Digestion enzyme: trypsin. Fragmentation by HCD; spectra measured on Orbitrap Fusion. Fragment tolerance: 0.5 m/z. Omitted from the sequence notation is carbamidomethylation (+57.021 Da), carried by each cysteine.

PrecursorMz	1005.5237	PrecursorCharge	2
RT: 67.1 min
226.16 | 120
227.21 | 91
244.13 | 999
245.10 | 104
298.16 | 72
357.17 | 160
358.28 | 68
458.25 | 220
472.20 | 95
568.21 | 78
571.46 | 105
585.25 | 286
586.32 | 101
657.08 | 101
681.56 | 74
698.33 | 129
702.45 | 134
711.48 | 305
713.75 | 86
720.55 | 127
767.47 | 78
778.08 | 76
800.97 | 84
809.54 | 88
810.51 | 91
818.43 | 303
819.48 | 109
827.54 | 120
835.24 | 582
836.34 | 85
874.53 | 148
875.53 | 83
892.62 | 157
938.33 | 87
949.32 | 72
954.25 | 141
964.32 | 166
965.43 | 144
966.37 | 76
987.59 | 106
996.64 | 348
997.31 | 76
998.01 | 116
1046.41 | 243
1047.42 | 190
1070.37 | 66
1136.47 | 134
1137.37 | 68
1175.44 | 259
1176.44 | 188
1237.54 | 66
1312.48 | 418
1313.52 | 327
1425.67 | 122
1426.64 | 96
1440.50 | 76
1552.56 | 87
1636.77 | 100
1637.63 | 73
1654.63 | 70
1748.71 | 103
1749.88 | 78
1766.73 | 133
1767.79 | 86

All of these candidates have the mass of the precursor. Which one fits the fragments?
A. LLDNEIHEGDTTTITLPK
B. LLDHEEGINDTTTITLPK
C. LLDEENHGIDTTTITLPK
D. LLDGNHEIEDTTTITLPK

Best fit: A

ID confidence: very high
Ion assignments: {"y2-H2O": 226.16, "y2": 244.13, "y3": 357.17, "y4": 458.25, "b5-NH3": 568.21, "y5": 571.46, "b5": 585.25, "b5 M+1": 586.32, "y12^2": 657.08, "b6": 698.33, "b13-H2O^2": 711.48, "y13^2": 713.75, "b13^2": 720.55, "y14^2": 778.08, "b7-NH3 or b15-H2O^2": 818.43, "b15^2": 827.54, "b7": 835.24, "b7 M+1": 836.34, "y8": 874.53, "y8 M+1": 875.53, "y16^2": 892.62, "y17^2": 949.32, "b8": 964.32, "prec-H2O^2": 996.64, "y10": 1046.41, "y10 M+1": 1047.42, "b10": 1136.47, "b10 M+1": 1137.37, "y11": 1175.44, "y11 M+1": 1176.44, "b11": 1237.54, "y12": 1312.48, "y12 M+1": 1313.52, "y13": 1425.67, "y13 M+1": 1426.64, "b14": 1552.56, "b15-NH3": 1636.77, "b15-NH3 M+1": 1637.63, "b16-H2O": 1748.71, "b16": 1766.73, "b16 M+1": 1767.79}